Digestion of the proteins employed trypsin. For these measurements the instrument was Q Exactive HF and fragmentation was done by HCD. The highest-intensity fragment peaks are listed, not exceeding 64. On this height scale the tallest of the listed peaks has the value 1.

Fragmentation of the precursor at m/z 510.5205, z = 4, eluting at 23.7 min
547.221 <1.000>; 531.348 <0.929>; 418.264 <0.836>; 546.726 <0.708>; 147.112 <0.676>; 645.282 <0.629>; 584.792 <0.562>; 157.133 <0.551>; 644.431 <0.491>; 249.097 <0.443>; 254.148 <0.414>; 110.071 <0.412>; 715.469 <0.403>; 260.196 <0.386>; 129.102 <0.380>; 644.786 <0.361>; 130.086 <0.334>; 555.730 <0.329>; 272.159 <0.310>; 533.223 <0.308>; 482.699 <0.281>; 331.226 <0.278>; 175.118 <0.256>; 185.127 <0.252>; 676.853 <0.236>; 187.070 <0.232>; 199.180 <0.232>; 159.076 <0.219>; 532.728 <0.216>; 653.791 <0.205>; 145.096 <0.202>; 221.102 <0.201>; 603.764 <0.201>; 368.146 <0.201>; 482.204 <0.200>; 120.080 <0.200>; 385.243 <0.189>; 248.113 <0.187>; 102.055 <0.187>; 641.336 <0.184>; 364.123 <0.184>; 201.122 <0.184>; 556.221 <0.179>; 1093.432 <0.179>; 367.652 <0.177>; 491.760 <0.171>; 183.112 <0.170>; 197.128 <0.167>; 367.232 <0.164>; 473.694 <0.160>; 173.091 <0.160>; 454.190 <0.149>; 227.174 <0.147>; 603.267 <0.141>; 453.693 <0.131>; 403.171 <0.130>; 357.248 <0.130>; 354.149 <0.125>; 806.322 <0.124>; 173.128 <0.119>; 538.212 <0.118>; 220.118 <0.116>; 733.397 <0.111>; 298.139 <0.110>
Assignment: QHDFSHATGELTALLSAIK (confidence 0.90)
Mods: none
Precursor mass error: +2.2 ppm
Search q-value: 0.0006
Labelled peaks: 102.055 imm E | 110.071 imm H | 120.080 imm F | 129.102 y1-H2O | 130.086 y1-NH3 | 145.096 AT-CO internal | 147.112 y1 | 157.133 AL-CO internal | 159.076 TG internal | 173.091 AT internal | 185.127 AL internal | 187.070 GE internal | 199.180 LL-CO internal | 201.122 y4-NH3++ | 227.174 LL internal | 248.113 b2-H2O | 249.097 b2-NH3 | 254.148 LSA-H2O internal | 260.196 y2 | 272.159 LSA internal | 364.123 b3-NH3 | 367.652 b6-H2O++ | 368.146 b6-NH3++ | 385.243 ALLS internal | 403.171 b7-H2O++ | 418.264 y4 | 453.693 b8-H2O++ | 454.190 b8-NH3++ | 482.204 b9-H2O++ | 482.699 b9-NH3++ | 531.348 y5 | 546.726 b10-H2O++ | 547.221 b10-NH3++ | 555.730 b10++ | 603.267 b11-H2O++ | 603.764 b11-NH3++ | 644.431 y6 | 653.791 b12-H2O++ | 715.469 y7 | 806.322 b7-NH3 | 1093.432 b10-NH3